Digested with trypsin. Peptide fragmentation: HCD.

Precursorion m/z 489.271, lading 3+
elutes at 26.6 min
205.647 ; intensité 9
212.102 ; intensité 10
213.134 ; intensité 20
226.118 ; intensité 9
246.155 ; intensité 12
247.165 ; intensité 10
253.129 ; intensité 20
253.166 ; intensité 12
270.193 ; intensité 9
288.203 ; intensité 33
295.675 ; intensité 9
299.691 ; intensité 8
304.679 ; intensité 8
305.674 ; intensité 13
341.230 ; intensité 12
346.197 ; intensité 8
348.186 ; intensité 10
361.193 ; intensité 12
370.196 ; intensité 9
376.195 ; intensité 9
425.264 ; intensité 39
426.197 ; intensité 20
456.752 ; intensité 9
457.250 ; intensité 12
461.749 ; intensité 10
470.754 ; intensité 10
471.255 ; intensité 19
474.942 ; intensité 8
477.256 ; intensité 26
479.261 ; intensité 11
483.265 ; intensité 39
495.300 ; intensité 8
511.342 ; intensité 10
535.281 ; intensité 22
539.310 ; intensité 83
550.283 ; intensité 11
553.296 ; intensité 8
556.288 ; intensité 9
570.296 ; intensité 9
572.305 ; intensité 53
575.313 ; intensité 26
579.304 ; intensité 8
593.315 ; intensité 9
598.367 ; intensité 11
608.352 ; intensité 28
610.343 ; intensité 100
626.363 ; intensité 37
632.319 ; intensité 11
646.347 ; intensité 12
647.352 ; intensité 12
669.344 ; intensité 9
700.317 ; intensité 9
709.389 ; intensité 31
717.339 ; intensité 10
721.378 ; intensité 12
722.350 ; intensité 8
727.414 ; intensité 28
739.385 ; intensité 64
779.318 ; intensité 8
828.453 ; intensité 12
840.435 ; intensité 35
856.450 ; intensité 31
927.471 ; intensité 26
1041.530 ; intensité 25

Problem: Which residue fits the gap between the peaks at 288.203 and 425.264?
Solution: The spacing comes out at 137.061. That corresponds to histidine (H), residue mass 137.059.

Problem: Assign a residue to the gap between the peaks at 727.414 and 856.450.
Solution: Delta = 129.036; match: glutamate (E) (residue mass 129.043).

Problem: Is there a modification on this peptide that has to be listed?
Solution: None.

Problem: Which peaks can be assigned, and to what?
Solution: 288.203 y2 +IR; 425.264 y3 +H; 213.134 y3^2; 539.310 y4 +N; 610.343 y5 +A; 305.674 y5^2; 739.385 y6 +E; 370.196 y6^2; 840.435 y7 +T; 927.471 y8 +S; 270.193 b2 +LR; 341.230 b3 +A; 626.363 b6 +PTS; 727.414 b7 +T; 856.450 b8 +E; 1041.530 b10 +AN; 646.347 b12^2 +HI; 593.315 y5-NH3; 721.378 y6-H2O; 722.350 y6-NH3; 361.193 y6-H2O^2; 253.166 b2-NH3; 608.352 b6-H2O; 304.679 b6-H2O^2; 598.367 a6; 828.453 a8; 483.265 precursor-H2O^3

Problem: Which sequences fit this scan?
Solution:
1. LRAPTSTEANHIR, very high, 99%

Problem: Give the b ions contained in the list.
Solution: b2, b3, b6, b7, b8, b10 and b12.

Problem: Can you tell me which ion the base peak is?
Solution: The peak at m/z 610.343 comes from y5, that is, the last 5 residues (ANHIR), charge 1+.